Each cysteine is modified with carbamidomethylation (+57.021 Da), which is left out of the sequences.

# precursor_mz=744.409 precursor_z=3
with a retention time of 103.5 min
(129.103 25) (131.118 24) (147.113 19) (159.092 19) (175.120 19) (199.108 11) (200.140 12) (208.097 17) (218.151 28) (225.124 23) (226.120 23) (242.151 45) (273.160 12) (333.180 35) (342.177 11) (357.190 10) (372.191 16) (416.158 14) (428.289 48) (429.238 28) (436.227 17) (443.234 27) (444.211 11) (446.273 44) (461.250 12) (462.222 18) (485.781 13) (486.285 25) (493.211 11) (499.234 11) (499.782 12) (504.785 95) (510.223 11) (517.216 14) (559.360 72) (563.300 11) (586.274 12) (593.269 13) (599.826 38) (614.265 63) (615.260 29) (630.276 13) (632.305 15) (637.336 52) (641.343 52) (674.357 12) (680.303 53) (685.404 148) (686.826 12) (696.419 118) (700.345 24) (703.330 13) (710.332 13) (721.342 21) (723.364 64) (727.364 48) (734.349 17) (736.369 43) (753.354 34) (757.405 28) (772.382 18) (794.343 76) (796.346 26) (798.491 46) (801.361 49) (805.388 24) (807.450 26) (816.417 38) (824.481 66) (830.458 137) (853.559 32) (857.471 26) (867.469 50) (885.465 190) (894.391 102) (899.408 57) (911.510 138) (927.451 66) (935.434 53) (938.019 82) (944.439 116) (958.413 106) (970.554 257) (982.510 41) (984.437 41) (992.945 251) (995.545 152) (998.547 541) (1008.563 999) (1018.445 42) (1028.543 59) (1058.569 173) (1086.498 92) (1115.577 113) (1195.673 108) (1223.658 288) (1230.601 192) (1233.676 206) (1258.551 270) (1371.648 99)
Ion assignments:
ion	m/z
y1	175.120
b2-NH3	225.124
internal PQ	226.120
b2	242.151
b7²⁺	443.234
y4	446.273
b8²⁺	499.782
y9²⁺	504.785
y5	559.360
internal PSQHL	563.300
b5	641.343
y6	696.419
y7-NH3	807.450
y7	824.481
a7	857.471
b7	885.465
y8	911.510
y16²⁺	938.019
a8	970.554
y17²⁺	995.545
b8	998.547
y9	1008.563
b10	1223.658
y11	1233.676
Assignment: LQDQRPFLPQPSQHLLASR
Match confidence: 0.99
Could also be: n/a
Mods: none; Elemental formula: C99H159N31O28; Monoisotopic mass: 2230.1971 Da; Intensity explained: 49%; Cleavages seen: 12 of 18; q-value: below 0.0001

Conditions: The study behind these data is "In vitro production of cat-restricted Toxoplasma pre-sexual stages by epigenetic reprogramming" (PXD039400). Species in the dataset: Homo sapiens and Toxoplasma gondii RH. Conditions of this sample: strain: RH AP2XII-1 mAID / AP2XI-2 mAID; material: infected human foreskin fibroblast cells; genotype: AP2XII-1 and AP2XI-2 conditional double knockdown (auxin-inducible degron); treatment: indole-3-acetic acid (AP2 depletion); time: 48 h; medium: DMEM with 10% fetal bovine serum. The protein sample was treated with trypsin for digestion. The measurements were made on Q Exactive HF.